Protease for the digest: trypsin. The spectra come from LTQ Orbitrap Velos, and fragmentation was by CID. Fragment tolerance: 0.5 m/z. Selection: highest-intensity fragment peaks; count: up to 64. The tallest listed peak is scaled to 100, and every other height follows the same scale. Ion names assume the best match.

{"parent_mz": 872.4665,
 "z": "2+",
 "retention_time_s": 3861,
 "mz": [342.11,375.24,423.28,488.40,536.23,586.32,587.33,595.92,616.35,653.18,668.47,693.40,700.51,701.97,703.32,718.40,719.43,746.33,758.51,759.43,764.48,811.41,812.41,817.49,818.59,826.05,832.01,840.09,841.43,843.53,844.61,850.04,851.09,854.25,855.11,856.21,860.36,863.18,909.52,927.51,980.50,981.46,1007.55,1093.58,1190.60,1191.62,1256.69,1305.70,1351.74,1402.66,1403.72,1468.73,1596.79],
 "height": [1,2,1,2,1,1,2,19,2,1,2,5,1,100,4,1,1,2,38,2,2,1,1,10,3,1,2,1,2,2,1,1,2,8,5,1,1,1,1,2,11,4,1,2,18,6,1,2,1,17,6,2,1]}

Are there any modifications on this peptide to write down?
Nope.

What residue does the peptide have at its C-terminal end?
R = arginine.

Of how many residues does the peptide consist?
15 amino acid residues.

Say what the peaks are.
| m/z | ion |
|---|---|
| 375.24 | y3+ |
| 616.35 | y5+ |
| 703.32 | y6+ |
| 817.49 | y7+ |
| 980.50 | y8+ |
| 1190.60 | y10+ |
| 595.92 | y10++ |
| 1305.70 | y11+ |
| 1402.66 | y12+ |
| 701.97 | y12++ |
| 758.51 | y13++ |
| 764.48 | b7+ |
| 927.51 | b8+ |
| 1468.73 | b13+ |
| 746.33 | b7-H2O+ |
| 818.59 | y7+ 13C |
| 981.46 | y8+ 13C |
| 1191.62 | y10+ 13C |
| 1403.72 | y12+ 13C |

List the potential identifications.
EVLPDPLYNSQLVTR
Certainty: 99%

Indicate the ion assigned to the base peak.
m/z 701.97 represents y12++, namely the last 12 residues (PDPLYNSQLVTR), charge 2+.

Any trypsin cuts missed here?
No site was missed.

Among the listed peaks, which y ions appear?
y3, y5, y6, y7, y8, y10, y11, y12 and y13.

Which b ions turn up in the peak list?
b7, b8 and b13.